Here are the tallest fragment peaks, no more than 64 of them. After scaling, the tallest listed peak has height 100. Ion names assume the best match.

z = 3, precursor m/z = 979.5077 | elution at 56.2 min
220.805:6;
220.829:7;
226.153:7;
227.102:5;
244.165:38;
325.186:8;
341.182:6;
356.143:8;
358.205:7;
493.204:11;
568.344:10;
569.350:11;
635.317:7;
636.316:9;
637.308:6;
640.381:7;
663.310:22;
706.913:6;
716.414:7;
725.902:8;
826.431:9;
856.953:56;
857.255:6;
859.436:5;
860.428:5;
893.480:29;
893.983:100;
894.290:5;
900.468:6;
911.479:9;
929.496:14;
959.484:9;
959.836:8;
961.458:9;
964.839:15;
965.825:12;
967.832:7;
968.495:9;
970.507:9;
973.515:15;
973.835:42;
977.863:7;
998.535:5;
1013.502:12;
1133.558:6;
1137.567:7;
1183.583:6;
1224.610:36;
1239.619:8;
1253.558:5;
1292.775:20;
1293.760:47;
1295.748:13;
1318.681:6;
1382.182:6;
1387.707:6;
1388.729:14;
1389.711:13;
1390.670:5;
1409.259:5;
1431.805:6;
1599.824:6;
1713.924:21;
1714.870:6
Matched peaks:
911.479: y8
1137.567: y10
1224.610: y11
725.902: b14^2
856.953: b16^2
900.468: b17^2
1013.502: b19^2
893.480: y8-18
1133.558: y20-17^2
1239.619: y22-17^2
973.515: precursor-18^3
973.835: precursor-17^3
What it could be:
* ALGAEIVRTPTNARFDSPESHVGVAWR | 60%

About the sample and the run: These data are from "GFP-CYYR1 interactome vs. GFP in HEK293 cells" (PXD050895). The biological source of the sample is Homo sapiens. Digestion was done with trypsin. Acquired on Q Exactive HF-X with HCD.